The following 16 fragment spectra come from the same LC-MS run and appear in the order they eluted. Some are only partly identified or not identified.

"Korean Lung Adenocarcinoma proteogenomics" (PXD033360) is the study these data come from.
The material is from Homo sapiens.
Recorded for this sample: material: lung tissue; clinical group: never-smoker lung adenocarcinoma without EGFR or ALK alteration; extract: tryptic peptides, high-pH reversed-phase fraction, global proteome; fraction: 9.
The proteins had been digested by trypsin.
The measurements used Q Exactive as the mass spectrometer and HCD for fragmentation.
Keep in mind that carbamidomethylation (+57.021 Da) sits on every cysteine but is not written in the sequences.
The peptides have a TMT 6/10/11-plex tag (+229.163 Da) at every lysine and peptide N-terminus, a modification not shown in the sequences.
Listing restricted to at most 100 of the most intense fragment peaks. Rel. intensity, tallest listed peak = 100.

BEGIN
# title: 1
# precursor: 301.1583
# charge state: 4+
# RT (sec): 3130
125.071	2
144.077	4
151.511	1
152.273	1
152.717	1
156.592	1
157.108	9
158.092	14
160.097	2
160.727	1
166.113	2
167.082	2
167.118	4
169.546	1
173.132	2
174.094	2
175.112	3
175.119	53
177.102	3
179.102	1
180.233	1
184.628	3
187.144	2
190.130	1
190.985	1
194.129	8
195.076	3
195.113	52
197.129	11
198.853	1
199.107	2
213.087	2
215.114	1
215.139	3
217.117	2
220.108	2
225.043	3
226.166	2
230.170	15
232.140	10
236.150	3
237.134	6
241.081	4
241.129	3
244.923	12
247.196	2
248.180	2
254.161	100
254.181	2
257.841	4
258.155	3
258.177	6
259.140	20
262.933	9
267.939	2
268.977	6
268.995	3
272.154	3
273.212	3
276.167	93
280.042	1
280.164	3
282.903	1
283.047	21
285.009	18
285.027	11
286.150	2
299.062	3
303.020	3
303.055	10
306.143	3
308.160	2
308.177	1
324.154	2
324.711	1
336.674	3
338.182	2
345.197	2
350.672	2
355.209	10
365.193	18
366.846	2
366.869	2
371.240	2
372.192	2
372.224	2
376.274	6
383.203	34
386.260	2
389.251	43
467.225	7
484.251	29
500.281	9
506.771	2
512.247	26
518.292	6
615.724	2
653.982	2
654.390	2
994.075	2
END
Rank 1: unassigned
Observed mass: 1200.604 Da

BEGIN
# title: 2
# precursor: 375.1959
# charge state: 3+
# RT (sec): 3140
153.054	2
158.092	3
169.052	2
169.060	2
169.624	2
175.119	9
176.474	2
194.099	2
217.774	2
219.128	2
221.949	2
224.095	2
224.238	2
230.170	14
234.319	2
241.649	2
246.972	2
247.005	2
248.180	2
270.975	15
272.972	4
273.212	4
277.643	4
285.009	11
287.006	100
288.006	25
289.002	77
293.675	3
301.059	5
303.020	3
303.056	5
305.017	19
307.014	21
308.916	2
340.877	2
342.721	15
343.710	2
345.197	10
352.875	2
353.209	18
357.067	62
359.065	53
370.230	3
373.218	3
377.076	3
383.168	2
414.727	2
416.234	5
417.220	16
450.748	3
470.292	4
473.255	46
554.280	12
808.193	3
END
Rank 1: not identified
Observed mass: 1122.566 Da

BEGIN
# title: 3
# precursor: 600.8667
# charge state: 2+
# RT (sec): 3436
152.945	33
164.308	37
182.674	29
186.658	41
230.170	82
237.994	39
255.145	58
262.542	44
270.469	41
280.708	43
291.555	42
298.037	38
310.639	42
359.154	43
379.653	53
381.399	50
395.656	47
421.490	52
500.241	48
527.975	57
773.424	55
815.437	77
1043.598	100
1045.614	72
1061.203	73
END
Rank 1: no reliable match
Observed mass: 1199.719 Da

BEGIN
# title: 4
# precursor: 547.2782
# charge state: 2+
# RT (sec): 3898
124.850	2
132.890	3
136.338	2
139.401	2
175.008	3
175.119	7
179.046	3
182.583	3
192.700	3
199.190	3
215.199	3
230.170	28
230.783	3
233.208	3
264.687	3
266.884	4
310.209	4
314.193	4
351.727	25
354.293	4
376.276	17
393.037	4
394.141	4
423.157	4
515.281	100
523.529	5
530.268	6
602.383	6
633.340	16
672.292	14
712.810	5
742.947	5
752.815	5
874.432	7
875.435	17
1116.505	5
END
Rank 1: no reliable match
Observed mass: 1092.542 Da

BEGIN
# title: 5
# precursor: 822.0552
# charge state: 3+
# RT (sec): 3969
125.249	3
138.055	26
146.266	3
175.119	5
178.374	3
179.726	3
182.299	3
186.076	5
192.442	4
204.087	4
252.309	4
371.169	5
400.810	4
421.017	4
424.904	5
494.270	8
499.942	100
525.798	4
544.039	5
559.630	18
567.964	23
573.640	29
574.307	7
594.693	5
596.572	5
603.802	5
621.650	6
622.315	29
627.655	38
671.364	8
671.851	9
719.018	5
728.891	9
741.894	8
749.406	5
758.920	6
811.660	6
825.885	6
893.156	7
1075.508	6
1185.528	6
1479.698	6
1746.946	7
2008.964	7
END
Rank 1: no peptide assigned
Observed mass: 2463.144 Da

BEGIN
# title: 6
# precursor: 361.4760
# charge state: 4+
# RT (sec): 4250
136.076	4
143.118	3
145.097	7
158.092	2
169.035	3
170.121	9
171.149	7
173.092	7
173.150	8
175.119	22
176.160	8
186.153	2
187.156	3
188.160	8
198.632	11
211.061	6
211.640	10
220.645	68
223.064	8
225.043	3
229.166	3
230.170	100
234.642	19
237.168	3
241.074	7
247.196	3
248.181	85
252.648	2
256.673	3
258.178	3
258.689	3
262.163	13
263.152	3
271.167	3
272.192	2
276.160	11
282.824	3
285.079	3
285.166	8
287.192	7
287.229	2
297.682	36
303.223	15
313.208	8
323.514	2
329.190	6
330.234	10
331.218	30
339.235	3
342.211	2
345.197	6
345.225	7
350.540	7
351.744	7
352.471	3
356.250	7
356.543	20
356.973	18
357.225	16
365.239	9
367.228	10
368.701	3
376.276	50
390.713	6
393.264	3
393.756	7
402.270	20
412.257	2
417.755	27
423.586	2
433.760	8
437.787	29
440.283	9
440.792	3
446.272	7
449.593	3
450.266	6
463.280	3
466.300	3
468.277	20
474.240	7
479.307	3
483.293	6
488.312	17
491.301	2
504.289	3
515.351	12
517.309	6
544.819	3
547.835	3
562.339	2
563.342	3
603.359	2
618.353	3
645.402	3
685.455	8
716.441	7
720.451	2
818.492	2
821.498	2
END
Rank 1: THTATGIRK
ID confidence: 85%
Competing matches: -
Precursor mass error: -1.5 ppm; Cleavages seen: 6 of 8; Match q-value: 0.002; Observed mass: 1441.875 Da
Annotation:
- whole tag, 230.17
- y1, 376.28
- b1, 331.22
- y6^2, 437.79
- b2, 468.28
- b8^3, 356.54
- y5^2, 402.27
- b2^2, 234.64
- p-H2O^4, 356.97
- y7^2, 488.31
- p-H2O^4 M+1, 357.23
- a1, 303.22
- y2-NH3, 515.35
- b3-H2O^2, 276.16
- a2, 440.28
- b3^2, 285.17
- y4-NH3, 685.46
- y5-NH3^2, 393.76
- y4^2, 351.74
- b6-H2O^2, 390.71
- b2-H2O, 450.27
- y7-H2O^2, 479.31
- y5-H2O^2, 393.26
- y8-H2O^2, 547.84
- y2-NH3^2, 258.18

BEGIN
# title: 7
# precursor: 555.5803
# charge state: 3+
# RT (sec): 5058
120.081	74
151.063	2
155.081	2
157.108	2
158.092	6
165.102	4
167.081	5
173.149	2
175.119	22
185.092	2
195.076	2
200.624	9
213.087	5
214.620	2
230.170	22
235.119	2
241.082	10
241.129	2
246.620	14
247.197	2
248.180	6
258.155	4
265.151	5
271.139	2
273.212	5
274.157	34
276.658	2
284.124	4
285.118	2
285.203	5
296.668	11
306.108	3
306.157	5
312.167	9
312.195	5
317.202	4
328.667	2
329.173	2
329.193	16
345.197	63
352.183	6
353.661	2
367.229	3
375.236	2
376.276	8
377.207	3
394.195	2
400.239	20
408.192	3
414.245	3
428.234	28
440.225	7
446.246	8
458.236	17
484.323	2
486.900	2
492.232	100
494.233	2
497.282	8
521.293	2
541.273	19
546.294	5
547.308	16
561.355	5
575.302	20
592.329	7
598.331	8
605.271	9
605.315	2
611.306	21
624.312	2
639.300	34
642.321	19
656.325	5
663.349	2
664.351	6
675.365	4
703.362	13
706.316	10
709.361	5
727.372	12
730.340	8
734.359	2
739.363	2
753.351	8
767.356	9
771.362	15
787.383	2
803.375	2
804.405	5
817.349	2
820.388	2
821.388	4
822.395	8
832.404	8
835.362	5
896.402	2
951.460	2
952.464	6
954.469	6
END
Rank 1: none found
Observed mass: 1663.719 Da

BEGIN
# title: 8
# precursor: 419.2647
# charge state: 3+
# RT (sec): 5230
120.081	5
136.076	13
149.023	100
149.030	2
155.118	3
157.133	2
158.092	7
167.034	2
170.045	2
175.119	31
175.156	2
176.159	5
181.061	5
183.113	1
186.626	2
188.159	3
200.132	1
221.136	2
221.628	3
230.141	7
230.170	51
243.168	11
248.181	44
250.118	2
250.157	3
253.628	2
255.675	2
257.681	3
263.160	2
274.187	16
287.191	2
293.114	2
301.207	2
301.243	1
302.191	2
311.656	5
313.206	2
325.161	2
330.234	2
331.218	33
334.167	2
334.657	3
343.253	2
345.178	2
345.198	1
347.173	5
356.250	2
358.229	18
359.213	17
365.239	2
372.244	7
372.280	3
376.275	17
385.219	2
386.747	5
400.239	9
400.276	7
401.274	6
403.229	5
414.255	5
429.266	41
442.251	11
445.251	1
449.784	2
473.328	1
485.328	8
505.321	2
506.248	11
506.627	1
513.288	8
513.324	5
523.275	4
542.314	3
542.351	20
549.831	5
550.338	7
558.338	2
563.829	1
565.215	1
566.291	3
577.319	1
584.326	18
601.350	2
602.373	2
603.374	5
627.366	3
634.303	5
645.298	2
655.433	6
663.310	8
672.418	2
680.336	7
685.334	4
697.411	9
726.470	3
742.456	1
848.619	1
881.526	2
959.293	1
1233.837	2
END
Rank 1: QAILAAQRR
ID confidence: 99%
Competing matches: -
Precursor mass error: -0.1 ppm; Cleavages seen: 8 of 8; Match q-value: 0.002; Observed mass: 1254.772 Da
Annotation:
- whole tag, 230.17
- b2, 429.27
- y2, 331.22
- y1, 175.12
- b3, 542.35
- y5-NH3, 584.33
- b1, 358.23
- y3-NH3, 442.25
- y6-NH3, 697.41
- y4-NH3, 513.29
- y1-NH3, 158.09
- y3^2, 230.14
- b4, 655.43
- a2, 401.27
- y3-NH3^2, 221.63
- b5, 726.47
- y8^2, 449.78
- a1, 330.23
- y5, 601.35
- y8-NH3, 881.53

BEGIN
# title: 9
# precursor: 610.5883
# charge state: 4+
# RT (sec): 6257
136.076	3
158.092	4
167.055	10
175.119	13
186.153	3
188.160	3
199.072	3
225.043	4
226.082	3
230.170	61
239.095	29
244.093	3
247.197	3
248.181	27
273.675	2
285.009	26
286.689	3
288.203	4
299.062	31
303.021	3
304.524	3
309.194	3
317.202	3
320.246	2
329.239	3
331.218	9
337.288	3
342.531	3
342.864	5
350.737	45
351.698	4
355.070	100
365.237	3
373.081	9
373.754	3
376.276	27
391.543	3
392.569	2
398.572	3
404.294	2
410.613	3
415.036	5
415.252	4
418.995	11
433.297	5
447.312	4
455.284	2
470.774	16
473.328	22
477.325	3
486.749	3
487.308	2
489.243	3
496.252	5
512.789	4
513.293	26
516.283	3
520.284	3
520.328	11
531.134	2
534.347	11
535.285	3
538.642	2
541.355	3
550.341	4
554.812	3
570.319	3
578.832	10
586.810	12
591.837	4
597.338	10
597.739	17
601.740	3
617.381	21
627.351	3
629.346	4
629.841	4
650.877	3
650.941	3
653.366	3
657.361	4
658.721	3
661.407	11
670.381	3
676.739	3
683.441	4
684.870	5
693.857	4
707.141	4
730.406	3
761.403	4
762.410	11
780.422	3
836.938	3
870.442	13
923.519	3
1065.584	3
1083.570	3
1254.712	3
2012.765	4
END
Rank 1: TPLRQDLEANEQDARPK
ID confidence: 95%
Competing matches: -
Precursor mass error: -1.7 ppm; Cleavages seen: 9 of 16; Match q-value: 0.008; Observed mass: 2438.324 Da
Annotation:
- whole tag, 230.17
- y4^2, 350.74
- y1, 376.28
- y2, 473.33
- b6^2, 470.77
- b13^2, 870.44
- b1, 331.22
- b8^2, 591.84
- y10^2, 693.86
- y9^2, 629.35
- y4-NH3, 683.44
- b6-NH3, 923.52
- b9^2, 627.35
- b3, 541.36

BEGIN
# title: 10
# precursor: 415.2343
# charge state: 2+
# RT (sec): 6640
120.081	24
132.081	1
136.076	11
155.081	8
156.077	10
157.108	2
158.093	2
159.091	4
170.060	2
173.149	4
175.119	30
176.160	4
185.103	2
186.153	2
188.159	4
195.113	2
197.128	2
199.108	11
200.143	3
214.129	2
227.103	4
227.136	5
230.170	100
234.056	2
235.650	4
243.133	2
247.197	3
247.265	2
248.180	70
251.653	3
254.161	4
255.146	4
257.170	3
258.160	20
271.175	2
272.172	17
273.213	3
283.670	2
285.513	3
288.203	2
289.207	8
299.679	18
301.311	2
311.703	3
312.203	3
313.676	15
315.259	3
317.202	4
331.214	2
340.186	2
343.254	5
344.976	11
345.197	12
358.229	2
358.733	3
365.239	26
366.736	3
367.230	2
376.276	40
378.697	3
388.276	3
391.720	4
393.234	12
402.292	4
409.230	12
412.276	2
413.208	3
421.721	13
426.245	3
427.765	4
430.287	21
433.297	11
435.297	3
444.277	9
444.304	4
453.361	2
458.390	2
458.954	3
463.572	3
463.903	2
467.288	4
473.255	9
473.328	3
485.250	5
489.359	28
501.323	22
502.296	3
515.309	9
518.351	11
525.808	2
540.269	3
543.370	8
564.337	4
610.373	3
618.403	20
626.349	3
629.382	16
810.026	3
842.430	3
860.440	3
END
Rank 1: unidentified
Observed mass: 828.454 Da

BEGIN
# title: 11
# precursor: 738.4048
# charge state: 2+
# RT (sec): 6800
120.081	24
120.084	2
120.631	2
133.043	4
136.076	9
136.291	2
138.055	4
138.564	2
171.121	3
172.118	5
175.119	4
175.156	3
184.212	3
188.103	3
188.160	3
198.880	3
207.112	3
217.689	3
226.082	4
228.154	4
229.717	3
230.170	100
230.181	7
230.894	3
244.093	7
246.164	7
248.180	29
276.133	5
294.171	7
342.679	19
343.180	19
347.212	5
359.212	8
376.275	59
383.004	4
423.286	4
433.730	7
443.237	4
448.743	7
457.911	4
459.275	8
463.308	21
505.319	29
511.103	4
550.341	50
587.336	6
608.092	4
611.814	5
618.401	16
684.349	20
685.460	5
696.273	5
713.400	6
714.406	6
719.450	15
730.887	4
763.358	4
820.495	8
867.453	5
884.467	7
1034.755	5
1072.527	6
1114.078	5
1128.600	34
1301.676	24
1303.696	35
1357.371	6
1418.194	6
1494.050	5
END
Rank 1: no peptide assigned
Observed mass: 1474.795 Da

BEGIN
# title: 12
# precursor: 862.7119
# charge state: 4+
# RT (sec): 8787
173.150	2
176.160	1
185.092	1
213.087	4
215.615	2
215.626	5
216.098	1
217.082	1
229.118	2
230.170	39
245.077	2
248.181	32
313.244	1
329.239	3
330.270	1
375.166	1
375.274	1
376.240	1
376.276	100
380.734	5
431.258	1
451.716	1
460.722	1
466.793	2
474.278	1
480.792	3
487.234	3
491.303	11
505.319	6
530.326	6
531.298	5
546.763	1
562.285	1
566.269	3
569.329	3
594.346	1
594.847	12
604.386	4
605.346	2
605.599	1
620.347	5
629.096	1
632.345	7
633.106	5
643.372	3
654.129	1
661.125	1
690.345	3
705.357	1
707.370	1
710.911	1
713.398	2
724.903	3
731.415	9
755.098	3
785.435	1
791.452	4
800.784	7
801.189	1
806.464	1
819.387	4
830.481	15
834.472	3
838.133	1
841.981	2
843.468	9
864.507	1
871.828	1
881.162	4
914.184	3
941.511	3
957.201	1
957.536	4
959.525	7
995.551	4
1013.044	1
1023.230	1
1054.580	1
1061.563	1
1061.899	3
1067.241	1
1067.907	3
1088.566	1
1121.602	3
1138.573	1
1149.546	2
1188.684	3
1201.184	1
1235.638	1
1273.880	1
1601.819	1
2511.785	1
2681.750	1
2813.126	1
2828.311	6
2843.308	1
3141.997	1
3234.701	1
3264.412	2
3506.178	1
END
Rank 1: no confident match
Observed mass: 3446.818 Da

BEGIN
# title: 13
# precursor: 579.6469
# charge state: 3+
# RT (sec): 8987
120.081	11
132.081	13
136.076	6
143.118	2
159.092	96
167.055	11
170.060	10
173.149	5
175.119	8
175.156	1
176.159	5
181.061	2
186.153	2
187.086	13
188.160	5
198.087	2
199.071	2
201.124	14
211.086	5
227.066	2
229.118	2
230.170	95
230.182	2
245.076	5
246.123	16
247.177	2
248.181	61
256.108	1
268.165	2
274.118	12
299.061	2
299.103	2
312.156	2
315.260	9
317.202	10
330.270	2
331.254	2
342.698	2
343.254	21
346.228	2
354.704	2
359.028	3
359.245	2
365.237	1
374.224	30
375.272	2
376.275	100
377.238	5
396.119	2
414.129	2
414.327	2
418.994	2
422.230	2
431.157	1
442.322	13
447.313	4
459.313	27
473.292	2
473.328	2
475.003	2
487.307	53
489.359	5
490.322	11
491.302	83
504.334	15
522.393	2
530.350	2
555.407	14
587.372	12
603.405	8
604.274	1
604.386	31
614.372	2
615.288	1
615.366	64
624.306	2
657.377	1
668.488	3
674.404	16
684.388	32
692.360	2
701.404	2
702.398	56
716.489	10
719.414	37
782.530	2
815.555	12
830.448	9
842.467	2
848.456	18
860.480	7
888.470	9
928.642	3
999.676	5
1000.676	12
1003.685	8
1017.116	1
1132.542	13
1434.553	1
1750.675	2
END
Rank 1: unassigned
Observed mass: 1735.919 Da

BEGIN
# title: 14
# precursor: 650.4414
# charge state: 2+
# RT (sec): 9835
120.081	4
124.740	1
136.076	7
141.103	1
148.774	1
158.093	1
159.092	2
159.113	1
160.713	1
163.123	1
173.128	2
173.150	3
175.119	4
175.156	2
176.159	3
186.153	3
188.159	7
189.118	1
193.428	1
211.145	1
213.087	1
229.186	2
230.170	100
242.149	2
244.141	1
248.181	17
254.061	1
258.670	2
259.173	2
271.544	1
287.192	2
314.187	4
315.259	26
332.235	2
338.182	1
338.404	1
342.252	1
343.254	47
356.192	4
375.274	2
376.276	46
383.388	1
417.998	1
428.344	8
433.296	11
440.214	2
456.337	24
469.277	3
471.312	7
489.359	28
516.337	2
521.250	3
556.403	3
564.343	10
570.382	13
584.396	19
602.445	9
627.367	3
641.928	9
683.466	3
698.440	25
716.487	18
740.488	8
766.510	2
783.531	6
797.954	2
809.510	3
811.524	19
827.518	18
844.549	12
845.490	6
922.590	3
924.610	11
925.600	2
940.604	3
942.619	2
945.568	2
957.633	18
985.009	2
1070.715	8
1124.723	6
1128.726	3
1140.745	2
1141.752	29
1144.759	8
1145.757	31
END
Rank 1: LLQQVLK
ID confidence: 35%
Competing matches: -
Observed mass: 1298.868 Da
Annotation:
- whole tag, 230.17
- b1, 343.25
- y1, 376.28
- y2, 489.36
- a1, 315.26
- b2, 456.34
- b5, 811.52
- b3, 584.40
- y6, 957.63
- y5-NH3, 827.52
- y4, 716.49
- y5, 844.55
- b6, 924.61
- p-NH3^2, 641.93
- a2, 428.34
- a5, 783.53
- internal-QQV, 356.19
- a3, 556.40
- internal-LQQV, 469.28
- y6-NH3, 940.60
- internal-LQ, 242.15

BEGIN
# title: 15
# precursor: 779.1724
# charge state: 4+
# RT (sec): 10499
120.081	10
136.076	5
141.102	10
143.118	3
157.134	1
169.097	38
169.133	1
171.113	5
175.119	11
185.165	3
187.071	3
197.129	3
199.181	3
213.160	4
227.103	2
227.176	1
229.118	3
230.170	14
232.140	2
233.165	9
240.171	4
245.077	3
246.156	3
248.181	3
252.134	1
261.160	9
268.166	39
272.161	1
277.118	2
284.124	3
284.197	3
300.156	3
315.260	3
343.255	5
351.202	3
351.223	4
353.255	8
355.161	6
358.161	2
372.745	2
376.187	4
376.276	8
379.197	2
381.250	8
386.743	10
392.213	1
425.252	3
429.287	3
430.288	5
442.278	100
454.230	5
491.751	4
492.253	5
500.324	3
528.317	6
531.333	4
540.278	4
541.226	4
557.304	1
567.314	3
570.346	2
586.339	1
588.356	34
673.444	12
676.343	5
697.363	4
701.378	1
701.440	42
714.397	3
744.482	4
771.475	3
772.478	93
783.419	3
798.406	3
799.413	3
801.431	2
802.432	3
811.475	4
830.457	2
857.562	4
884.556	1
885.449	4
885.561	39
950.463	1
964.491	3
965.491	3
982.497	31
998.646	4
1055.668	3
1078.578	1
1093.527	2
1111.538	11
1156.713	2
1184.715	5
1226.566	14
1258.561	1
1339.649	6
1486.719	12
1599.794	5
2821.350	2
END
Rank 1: no reliable match
Observed mass: 3112.660 Da

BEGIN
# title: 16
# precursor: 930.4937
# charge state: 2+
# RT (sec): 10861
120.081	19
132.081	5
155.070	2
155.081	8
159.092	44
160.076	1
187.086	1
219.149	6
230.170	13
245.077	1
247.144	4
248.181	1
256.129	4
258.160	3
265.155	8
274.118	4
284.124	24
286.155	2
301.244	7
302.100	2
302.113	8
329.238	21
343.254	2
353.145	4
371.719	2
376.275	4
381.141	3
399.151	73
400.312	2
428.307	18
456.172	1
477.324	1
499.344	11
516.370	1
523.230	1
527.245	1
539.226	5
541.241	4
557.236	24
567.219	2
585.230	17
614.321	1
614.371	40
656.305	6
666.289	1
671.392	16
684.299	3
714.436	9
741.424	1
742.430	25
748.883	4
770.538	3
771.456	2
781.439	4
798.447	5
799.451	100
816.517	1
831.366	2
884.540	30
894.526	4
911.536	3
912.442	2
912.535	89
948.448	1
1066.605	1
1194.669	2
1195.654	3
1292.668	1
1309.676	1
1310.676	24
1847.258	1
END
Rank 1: none found
Observed mass: 1858.973 Da